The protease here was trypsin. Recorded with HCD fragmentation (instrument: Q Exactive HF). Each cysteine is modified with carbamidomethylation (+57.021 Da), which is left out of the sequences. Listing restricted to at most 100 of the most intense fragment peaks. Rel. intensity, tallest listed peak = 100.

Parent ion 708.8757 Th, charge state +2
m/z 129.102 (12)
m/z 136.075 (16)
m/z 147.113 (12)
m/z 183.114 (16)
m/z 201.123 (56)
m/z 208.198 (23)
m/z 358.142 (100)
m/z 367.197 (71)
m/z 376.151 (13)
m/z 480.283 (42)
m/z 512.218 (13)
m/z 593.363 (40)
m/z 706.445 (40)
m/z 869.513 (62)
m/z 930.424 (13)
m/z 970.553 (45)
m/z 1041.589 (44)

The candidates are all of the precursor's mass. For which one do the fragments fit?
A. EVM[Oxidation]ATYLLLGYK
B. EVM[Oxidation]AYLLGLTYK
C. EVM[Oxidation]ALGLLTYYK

The answer is A. Count of matched b and y ions: 9 for A, 4 for B and 4 for C.

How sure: high
Fragment ions: 147.113 y1, 367.197 y3, 480.283 y4, 593.363 y5, 706.445 y6, 869.513 y7, 970.553 y8, 1041.589 y9, 376.151 b3, 129.102 y1-18, 358.142 b3-18, 201.123 a2, 136.075 imm(Y)